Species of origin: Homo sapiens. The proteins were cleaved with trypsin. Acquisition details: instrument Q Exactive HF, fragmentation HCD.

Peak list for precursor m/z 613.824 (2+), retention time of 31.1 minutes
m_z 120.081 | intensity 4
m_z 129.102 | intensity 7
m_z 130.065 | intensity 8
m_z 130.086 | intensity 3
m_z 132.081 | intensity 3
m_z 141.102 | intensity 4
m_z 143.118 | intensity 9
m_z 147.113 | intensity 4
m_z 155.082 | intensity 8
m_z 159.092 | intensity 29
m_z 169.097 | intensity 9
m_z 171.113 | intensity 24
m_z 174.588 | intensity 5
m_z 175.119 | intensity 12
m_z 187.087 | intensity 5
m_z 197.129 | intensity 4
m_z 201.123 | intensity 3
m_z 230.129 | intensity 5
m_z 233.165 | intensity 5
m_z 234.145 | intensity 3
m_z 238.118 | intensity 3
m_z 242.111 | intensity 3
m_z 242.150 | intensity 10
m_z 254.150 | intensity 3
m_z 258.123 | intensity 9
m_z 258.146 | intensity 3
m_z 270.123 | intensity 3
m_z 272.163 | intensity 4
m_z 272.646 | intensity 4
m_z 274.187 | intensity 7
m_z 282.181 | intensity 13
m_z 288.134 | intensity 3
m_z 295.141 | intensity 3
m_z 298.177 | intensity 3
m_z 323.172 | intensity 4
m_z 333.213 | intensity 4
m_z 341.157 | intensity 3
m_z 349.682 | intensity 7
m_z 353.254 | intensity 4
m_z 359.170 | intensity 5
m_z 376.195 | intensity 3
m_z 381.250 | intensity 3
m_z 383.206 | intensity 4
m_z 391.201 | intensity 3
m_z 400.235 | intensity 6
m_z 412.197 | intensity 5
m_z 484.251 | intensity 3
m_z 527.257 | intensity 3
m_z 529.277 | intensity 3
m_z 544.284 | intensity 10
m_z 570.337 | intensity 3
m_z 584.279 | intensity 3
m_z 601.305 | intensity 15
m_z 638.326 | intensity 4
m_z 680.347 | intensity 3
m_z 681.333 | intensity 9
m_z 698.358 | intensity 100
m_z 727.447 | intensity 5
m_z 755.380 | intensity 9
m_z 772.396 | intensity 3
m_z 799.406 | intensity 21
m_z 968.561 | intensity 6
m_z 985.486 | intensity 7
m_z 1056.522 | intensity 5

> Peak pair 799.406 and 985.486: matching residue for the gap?
For a gap of 186.080, the match is tryptophan (W), with residue mass 186.079.

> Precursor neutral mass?
Computed: 1225.633 Da. Method: (m/z − 1.00728) × 2.

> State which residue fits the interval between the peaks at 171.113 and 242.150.
Observed 71.037, residue mass 71.037, matched to alanine (A).

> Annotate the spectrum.
int PA-CO at 141.102, a2 at 143.118, int PG at 155.082, immonium W at 159.092, int PA at 169.097, b2 at 171.113, y1 at 175.119, int AW-CO at 230.129, b3 at 242.150, int AW at 258.123, int WT-H2O at 270.123, int WT at 288.134, int PGPA at 323.172, y7++ at 349.682, y3-NH3 at 359.170, y3 at 376.195, y8-H2O++ at 391.201, y5-NH3 at 527.257, b5 at 529.277, y5 at 544.284, y6-NH3 at 584.279, y6 at 601.305, y7-H2O at 680.347, y7-NH3 at 681.333, y7 at 698.358, y8 at 799.406, y9 at 985.486, y10 at 1056.522

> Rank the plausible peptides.
VAAWTPGPASNR
Match probability: 0.99

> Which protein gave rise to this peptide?
Tonsoku-like protein (TONSL, Q96HA7), residues 769 to 780.

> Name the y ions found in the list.
y1, y3, y5, y6, y7, y8, y9 and y10.

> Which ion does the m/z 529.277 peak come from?
For m/z 529.277, the assignment is b5: the first 5 residues (VAAWT), charge 1+.